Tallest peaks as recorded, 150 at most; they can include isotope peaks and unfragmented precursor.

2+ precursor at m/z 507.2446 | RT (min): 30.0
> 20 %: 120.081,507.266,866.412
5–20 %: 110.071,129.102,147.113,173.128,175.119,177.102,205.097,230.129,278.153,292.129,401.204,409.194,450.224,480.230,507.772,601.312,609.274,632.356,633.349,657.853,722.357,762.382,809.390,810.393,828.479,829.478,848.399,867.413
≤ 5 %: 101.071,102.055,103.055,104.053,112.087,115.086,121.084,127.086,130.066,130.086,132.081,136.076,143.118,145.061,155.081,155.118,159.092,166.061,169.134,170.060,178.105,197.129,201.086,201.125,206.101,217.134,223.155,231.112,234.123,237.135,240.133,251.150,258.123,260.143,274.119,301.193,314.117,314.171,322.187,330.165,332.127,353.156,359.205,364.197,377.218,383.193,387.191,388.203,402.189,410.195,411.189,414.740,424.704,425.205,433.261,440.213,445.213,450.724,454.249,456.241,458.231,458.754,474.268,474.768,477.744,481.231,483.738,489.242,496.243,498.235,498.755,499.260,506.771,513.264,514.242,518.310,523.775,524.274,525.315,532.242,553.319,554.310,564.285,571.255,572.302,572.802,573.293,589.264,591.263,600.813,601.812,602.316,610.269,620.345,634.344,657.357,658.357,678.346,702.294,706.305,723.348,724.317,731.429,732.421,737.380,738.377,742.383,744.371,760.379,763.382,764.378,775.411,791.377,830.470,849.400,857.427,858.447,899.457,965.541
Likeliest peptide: FGSLEAMMK (near certain)
PTMs: none
Elemental formula: C44H72N10O13S2
Theoretical neutral mass: 1012.4722 Da
Mass error: +2.4 ppm
Cleavages seen: 8 of 8
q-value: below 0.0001
Source protein: Superoxide dismutase (Amuc_1592, B2ULM5)
Position in protein: 117-125
Order not shown by the fragments: none
Peak annotations: immonium F (120.081), y_8 (866.412), y_7 (809.390), b_2 (205.097), a_2 (177.102), y_5 (609.274), y_4 (480.230), y_1-H2O (129.102), y_8 iso1 (867.413), y_6 (722.357), y_2 (278.153), y_3 (409.194), y_1 (147.113), y_8-H2O (848.399), b_3 (292.129), int SL-CO (173.128), y_7 iso1 (810.393), int SLEA (401.204), immonium F iso1 (121.084), y_5-H2O (591.263), y_8-H2O^2 (424.704), int EAM (332.127), y_1-NH3 (130.086), immonium M (104.053), b_3-H2O (274.119), int LEA (314.171), int SL (201.125), b_2 iso1 (206.101), precursor-H2O^2 (498.235), y_4 iso1 (481.231), int SLE (330.165), int EA (201.086), y_3 iso1 (410.195), a_2 iso1 (178.105), y_8-H2O iso1 (849.400), y_2-H2O (260.143), immonium E (102.055), int GSLE (387.191), y_8-H2O^2 iso1 (425.205), int GS (145.061), int EAM-H2O (314.117), int LEAM (445.213), y_7-H2O (791.377)

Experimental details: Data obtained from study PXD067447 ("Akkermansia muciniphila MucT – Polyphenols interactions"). Taxon: Akkermansia muciniphila ATCC BAA-835. Experimental condition: strain: MucT (ATCC BAA-835); material: cells; medium: basal medium; treatment: vehicle control; time: 21 h. Enzyme used for proteolysis: trypsin. Fragment spectra were generated by HCD and measured on Orbitrap Exploris 480.